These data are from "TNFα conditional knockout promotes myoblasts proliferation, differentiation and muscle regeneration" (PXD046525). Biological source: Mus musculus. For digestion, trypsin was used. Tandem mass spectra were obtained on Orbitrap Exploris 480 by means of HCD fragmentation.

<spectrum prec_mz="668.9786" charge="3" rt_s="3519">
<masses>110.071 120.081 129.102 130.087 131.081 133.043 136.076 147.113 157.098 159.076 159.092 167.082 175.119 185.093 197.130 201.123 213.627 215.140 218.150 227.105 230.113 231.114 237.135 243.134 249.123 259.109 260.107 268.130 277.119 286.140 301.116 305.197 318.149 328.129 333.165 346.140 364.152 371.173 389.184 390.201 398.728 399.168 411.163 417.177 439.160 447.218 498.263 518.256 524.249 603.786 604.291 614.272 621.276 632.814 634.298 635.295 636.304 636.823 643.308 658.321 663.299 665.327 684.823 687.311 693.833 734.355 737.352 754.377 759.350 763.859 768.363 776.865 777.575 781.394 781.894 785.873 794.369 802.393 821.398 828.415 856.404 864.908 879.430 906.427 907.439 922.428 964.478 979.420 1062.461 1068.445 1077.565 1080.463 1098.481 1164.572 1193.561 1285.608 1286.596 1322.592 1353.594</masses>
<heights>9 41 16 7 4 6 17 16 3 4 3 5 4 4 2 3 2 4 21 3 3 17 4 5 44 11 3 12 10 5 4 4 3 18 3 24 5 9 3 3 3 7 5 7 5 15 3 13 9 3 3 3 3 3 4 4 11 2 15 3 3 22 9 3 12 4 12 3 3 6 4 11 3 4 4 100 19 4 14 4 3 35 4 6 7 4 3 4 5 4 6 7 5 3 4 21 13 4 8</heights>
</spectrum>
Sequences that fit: not identified
Precursor neutral mass: 2003.914 Da